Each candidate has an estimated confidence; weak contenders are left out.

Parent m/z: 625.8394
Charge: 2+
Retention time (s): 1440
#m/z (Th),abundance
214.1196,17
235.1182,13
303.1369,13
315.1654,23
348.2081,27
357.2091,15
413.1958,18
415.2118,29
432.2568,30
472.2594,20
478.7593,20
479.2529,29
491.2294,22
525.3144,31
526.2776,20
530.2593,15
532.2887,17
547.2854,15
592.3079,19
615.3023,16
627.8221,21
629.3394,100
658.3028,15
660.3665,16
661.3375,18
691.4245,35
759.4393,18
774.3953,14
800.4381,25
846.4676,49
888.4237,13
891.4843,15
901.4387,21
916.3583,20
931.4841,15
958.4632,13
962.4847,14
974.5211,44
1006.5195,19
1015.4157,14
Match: IYQSVLDKER [0.50] / IYQSVIDKER [0.50]
Mass alone cannot separate the I and L versions.
Measured neutral mass: 1249.664 Da
Matched peaks under the best match: 846.4676 = y7+ | 974.5211 = y8+ | 432.2568 = y3+ | 479.2529 = y8-NH3++ | 315.1654 = internal QSV | 478.7593 = y8-H2O++ | 759.4393 = y6+ | 660.3665 = y5+ | 530.2593 = y4-NH3+ | 547.2854 = y4+

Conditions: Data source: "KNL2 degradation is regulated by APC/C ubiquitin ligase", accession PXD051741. Species of origin: Arabidopsis thaliana. Sample details: extract: IgG bead affinity purification, in-gel tryptic digest. The proteins had been digested by trypsin. Instrument: maXis.